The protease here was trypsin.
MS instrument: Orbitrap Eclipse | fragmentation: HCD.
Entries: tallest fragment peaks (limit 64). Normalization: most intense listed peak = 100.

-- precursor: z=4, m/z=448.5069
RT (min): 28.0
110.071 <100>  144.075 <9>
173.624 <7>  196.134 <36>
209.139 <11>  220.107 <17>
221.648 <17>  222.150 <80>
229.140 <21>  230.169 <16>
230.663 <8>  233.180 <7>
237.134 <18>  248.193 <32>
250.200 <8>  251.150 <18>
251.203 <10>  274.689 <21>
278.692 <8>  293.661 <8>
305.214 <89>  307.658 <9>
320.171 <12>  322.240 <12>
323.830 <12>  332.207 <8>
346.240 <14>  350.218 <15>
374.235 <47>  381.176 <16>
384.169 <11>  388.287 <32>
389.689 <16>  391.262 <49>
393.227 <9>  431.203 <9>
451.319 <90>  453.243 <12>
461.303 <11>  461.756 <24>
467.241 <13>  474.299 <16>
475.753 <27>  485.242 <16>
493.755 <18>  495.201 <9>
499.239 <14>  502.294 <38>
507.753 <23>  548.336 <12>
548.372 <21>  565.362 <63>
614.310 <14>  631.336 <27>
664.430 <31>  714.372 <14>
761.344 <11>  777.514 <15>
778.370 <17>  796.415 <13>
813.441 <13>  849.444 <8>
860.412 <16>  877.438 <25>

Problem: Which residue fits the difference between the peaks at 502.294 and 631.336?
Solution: Difference 129.042, in line with glutamate (E) (residue mass 129.043).

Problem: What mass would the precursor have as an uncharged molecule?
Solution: Mass (neutral) 1789.998 Da, computed as (m/z − 1.00728) × 4.

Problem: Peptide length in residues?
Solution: The peptide has 10 residues.

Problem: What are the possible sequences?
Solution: {"[TMTpro]-S[Dehydrated]QEM[Oxidation]VHLVNK[TMTpro]": "90%"}

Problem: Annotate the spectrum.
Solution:
110.071	immonium H
209.139	internal VH-CO
237.134	internal VH
251.150	internal HL
305.214	cleaved tag
346.240	a1
350.218	internal VHL
374.235	b1
384.169	internal M[Oxidation]VH
451.319	y1
474.299	a2
499.239	b6-NH3++
502.294	b2
507.753	b6++
548.336	y2-NH3
565.362	y2
614.310	b3-NH3
631.336	b3
664.430	y3
714.372	b4-CH4SO
761.344	b4-NH3
777.514	y4
778.370	b4
813.441	b5-CH4SO
849.444	a5
860.412	b5-NH3
877.438	b5

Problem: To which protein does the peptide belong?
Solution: CD44 antigen (CD44, P16070), residues 706 to 715.

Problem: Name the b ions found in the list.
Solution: b1, b2, b3, b4, b5 and b6.

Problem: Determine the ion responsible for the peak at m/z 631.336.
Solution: You are looking at b3 at m/z 631.336, which corresponds to the first 3 residues (SQE), charge 1+.

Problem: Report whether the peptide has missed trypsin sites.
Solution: Missed sites: 0.